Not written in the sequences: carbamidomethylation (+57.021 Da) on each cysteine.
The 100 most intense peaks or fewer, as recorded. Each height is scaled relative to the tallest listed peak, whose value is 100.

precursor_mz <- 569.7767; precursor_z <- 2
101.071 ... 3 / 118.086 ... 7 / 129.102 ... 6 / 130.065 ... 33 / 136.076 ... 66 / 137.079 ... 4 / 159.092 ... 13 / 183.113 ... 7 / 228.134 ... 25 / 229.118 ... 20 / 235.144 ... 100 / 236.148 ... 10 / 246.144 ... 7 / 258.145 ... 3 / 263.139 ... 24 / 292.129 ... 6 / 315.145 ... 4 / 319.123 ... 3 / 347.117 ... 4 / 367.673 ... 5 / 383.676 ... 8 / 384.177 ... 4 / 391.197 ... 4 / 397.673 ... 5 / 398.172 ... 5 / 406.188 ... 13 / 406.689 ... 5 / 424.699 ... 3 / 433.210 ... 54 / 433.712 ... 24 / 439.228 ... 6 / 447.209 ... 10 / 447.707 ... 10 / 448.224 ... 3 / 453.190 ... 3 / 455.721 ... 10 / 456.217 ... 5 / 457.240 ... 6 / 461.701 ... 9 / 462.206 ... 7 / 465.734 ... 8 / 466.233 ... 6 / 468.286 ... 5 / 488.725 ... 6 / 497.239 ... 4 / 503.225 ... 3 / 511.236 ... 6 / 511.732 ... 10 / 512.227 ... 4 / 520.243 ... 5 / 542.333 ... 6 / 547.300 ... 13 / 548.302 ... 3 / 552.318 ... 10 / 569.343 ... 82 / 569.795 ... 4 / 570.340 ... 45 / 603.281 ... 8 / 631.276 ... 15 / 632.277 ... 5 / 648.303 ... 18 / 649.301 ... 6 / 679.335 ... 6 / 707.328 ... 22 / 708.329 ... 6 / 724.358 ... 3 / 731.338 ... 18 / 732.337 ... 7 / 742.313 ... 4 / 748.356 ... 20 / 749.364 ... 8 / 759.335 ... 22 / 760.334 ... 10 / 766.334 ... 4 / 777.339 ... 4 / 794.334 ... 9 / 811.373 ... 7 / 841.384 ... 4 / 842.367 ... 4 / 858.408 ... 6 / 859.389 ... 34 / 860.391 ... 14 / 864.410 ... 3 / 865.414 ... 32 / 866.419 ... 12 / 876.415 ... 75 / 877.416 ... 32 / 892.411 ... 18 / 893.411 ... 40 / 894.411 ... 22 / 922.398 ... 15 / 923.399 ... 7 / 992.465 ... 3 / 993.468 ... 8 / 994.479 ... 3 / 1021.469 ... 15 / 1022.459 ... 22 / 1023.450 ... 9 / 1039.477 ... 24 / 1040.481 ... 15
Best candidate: VYQRCWQV (confident)
Modified residues: only the fixed ones
Formula: C51H75N15O13S
Mass error: -0.1 ppm
Intensity explained: 59%
Cleavages seen: 7 of 7
Neutral mass: 1137.539 Da
Order not fixed by the main ion series: none
Fragment assignments: 101.071 is imm. Q, 118.086 is y1+, 136.076 is imm. Y, 137.079 is imm. Y iso1, 159.092 is imm. W, 228.134 is y2-H2O+, 229.118 is y2-NH3+, 235.144 is a2+, 236.148 is a2+ iso1, 246.144 is y2+, 263.139 is b2+, 292.129 is int YQ, 315.145 is int WQ, 319.123 is int CW-CO, 347.117 is int CW, 391.197 is b3+, 447.209 is b6++, 447.707 is b6++ iso1, 511.236 is b7++, 511.732 is y7-NH3++, 520.243 is y7++, 547.300 is b4+, 548.302 is b4+ iso1, 631.276 is int QRCW, 632.277 is int QRCW iso1, 679.335 is a5+, 707.328 is b5+, 708.329 is b5+ iso1, 731.338 is y5-NH3+, 732.337 is y5-NH3+ iso1, 748.356 is y5+, 749.364 is y5+ iso1, 859.389 is y6-NH3+, 860.391 is y6-NH3+ iso1, 865.414 is a6+, 866.419 is a6+ iso1, 876.415 is y6+, 877.416 is y6+ iso1, 893.411 is b6+, 894.411 is b6+ iso1, 993.468 is a7+, 994.479 is a7+ iso1, 1021.469 is b7+, 1022.459 is y7-NH3+, 1039.477 is y7+, 1040.481 is y7+ iso1

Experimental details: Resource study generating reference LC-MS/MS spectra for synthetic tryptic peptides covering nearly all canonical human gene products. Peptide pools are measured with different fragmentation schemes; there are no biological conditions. The sample: run type: standard. MS2 fragmentation method: HCD. The sample consists of synthetic peptides.